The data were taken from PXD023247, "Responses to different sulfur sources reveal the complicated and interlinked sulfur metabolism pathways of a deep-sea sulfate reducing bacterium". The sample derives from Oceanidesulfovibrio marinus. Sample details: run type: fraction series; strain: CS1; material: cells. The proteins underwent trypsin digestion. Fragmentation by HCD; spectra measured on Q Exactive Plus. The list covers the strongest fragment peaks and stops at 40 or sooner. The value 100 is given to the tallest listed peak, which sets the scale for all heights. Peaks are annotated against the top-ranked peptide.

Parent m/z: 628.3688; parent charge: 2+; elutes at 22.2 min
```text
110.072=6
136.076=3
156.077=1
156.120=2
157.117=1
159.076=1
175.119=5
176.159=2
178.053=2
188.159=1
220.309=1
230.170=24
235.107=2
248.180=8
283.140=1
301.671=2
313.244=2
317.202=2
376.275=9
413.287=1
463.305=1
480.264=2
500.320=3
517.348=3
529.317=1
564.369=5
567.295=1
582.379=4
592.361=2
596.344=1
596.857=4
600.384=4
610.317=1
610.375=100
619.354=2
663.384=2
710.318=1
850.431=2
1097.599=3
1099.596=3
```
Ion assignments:
136.08,immonium Y
230.17,tag ion
317.20,b1
376.28,y1
480.26,b2
619.35,p-H2O++
663.38,y4
Potential peptides: {"[TMT6plex]-SYLSEAK[TMT6plex]": "fairly confident"}
Molecular formula: C51[13C]8H96N10[15N]2O17 | Calculated monoisotopic mass: 1254.7225 Da | Explained intensity: 20% | Backbone bonds with an ion: 4 of 6 | Measured neutral mass: 1254.723 Da | Residues whose order the peaks leave open: S4-A6